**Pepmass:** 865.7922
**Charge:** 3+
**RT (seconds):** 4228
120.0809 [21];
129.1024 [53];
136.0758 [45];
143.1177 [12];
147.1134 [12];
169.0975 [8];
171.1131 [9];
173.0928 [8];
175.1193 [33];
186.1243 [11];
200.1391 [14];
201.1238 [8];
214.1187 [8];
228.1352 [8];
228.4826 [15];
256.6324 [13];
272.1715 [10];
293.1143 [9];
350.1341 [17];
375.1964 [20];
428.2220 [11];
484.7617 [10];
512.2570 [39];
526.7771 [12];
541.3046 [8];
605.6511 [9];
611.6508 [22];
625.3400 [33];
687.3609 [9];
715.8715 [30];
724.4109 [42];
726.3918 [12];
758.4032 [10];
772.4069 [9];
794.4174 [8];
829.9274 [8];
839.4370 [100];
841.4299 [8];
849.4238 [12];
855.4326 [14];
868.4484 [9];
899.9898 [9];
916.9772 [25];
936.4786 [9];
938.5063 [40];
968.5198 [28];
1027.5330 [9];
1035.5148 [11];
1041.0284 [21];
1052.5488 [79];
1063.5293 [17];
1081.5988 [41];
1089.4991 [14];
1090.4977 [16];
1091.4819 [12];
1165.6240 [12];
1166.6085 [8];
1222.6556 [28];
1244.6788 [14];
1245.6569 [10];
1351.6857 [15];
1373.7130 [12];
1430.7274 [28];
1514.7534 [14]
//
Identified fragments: 175.1193 y1, 375.1964 y3, 512.2570 y4, 256.6324 y4 2+, 625.3400 y5, 724.4109 y6, 839.4370 y7, 938.5063 y8, 1052.5488 y9, 526.7771 y9 2+, 1165.6240 y10, 1222.6556 y11, 1351.6857 y12, 1514.7534 y13, 200.1391 b2, 726.3918 b6, 855.4326 b7, 428.2220 b7 2+, 968.5198 b8, 484.7617 b8 2+, 1081.5988 b9, 541.3046 b9 2+, 1244.6788 b10, 1373.7130 b11, 687.3609 b11 2+, 1430.7274 b12, 715.8715 b12 2+, 772.4069 b13 2+, 936.4786 b16 2+, 1035.5148 y9-NH3, 143.1177 internal GI-CO, 171.1131 internal GI, 186.1243 internal NV-CO, 214.1187 internal NV, 228.1352 internal IN, 293.1143 internal YE, 350.1341 internal YEG, 120.0809 imm F, 136.0758 imm Y
Peptide call: AKELFHELIYEGINVDVIHAER - 98%
PTMs: none
Theoretical neutral mass: 2594.3493 Da
Error: +2.1 ppm
Matched intensity: 72%
Backbone bonds with an ion: 16 of 21
Species: Homo sapiens
Neutral mass: 2594.355 Da
Order taken from the database: A1-K2, E3-H6, A20-E21

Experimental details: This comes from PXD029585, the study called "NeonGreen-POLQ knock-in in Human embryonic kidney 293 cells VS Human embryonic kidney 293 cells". Species of origin: Homo sapiens. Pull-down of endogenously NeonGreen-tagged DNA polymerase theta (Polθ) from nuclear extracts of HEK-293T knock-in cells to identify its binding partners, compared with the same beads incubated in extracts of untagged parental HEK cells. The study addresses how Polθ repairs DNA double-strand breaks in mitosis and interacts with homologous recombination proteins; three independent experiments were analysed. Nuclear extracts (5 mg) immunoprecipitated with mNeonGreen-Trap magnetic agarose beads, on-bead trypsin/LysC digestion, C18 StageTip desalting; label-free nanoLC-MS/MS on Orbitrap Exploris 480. The sample: strain: HEK-293T; material: nuclear extract; extract: mNeonGreen-Trap immunoprecipitation. Proteolysis was carried out with trypsin. Fragmentation by HCD; spectra measured on Orbitrap Exploris 480.